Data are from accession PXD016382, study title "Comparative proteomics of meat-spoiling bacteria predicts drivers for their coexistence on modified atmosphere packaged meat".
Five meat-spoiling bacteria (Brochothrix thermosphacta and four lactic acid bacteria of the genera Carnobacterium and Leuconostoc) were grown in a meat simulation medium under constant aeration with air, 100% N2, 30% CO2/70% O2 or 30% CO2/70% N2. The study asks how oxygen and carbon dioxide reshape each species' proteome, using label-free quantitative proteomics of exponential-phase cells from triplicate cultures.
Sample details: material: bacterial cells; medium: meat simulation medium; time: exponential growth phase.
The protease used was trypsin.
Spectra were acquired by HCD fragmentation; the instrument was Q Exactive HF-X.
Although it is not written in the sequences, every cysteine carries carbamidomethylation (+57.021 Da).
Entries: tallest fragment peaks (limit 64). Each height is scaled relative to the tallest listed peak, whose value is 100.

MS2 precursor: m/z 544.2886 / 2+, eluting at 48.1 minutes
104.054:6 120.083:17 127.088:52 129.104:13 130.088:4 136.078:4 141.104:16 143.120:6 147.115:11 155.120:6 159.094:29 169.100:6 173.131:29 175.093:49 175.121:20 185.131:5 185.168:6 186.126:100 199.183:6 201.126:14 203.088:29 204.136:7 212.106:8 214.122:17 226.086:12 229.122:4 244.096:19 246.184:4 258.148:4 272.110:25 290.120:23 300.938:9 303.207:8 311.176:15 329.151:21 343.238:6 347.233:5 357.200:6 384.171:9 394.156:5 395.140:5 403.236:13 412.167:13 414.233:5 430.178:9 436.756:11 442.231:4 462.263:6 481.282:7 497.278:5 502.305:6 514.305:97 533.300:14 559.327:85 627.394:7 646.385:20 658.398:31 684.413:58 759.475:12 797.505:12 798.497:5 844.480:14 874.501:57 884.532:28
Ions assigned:
ion	m/z
W immonium	159.094
y1	175.121
b2-H2O	226.086
b2	244.096
y3	403.236
b3-H2O	412.167
y7-NH3^2	414.233
b3	430.178
y4	502.305
y5	559.327
y6	658.398
y7	844.480
ID: ENWVGVIDR (near certain, 99%)
Formula: C48H74N14O15; Calculated monoisotopic mass: 1086.5458 Da; Precursor mass error: +15.5 ppm; Bonds covered: 6 of 8
Probably mixed in: AMSIGIPNVGK, 2+, precursor 543.81. Ions: y1 147.115, b2 203.088, y2 204.136, b3 290.120, y3 303.207, y5 514.305, y6 627.394, y7 684.413, y8 797.505, y9 884.532